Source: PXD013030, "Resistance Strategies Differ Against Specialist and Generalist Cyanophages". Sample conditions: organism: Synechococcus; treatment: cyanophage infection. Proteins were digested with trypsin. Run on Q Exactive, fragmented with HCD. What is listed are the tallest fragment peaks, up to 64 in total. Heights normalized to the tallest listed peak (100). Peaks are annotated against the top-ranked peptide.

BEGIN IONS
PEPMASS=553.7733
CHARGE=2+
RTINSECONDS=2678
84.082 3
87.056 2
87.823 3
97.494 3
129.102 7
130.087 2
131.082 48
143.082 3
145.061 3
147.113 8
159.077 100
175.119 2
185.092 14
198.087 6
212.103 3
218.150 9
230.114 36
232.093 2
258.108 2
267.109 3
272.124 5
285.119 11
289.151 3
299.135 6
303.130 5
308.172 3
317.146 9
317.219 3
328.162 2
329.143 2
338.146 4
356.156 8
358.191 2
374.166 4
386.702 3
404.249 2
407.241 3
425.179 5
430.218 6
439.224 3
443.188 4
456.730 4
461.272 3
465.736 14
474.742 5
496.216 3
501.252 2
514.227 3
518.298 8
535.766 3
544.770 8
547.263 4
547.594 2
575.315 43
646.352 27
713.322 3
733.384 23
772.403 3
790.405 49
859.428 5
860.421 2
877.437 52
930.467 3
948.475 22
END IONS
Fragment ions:
ion	m/z
K-NH3 immonium	84.082
y1-H2O	129.102
y1-NH3	130.087
a2	131.082
int. AA	143.082
int. SG	145.061
y1	147.113
b2	159.077
b3-H2O	212.103
y2	218.150
b3	230.114
int. SGS	232.093
a4	289.151
b4-H2O	299.135
int. ASGS	303.130
b4	317.146
y3	317.219
b5-H2O	356.156
y9-H2O^2+	358.191
b5	374.166
y10-H2O^2+	386.702
y4	404.249
y11-H2O^2+	430.218
y11^2+	439.224
b6-H2O	443.188
y5	461.272
y12-H2O^2+	465.736
y12^2+	474.742
y13-H2O^2+	501.252
b7-H2O	514.227
y6	518.298
precursor-H2O^2+	544.770
y7	575.315
y8	646.352
y9	733.384
y10-H2O	772.403
y10	790.405
y11-H2O	859.428
y11	877.437
y12-H2O	930.467
y12	948.475
Peptide call: SAASGSAGGGSVAK
Match confidence: high
Theoretical neutral mass: 1105.5364 Da
Matched intensity: 86%
Cleavages seen: 12 of 13
Order not shown by the fragments: S1-A2